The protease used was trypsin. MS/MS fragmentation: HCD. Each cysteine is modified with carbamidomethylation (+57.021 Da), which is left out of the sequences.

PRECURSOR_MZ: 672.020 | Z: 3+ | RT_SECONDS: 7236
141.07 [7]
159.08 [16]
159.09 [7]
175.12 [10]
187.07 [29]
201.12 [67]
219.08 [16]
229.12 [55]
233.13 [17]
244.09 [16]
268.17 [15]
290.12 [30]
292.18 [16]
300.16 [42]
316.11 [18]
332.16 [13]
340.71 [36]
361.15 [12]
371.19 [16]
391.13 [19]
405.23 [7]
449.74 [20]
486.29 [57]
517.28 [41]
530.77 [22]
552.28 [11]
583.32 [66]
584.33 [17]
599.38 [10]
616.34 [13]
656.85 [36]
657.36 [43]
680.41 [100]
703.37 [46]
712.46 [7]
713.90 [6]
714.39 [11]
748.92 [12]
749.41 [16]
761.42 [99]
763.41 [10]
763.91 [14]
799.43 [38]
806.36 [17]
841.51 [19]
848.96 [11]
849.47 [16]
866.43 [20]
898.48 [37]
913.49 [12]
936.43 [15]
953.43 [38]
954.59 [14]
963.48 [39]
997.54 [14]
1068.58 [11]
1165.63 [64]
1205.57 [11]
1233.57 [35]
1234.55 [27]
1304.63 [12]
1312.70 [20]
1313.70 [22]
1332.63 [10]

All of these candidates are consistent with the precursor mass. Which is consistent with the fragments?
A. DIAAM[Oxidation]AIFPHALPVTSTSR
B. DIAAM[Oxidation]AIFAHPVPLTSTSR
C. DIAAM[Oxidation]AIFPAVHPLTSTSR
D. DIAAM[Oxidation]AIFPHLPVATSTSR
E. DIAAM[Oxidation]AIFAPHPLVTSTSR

C = DIAAM[Oxidation]AIFPAVHPLTSTSR.

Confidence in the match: 0.99
Assignments: y1 = 175.12 | a2 = 201.12 | b2 = 229.12 | int. PAV = 268.17 | int. AAM[Oxidation] = 290.12 | b3 = 300.16 | int. M[Oxidation]AI = 332.16 | int. AAM[Oxidation]A = 361.15 | b4 = 371.19 | int. PAVH = 405.23 | y8 2+ = 449.74 | y11 2+ = 583.32 | y12 2+ = 656.85 | y12 2+ isotope = 657.36 | y14 2+ = 748.92 | y14 2+ isotope = 749.41 | y7 = 761.42 | y8 = 898.48 | y9 = 997.54 | y10 = 1068.58 | y11 = 1165.63 | y12 = 1312.70 | y12 isotope = 1313.70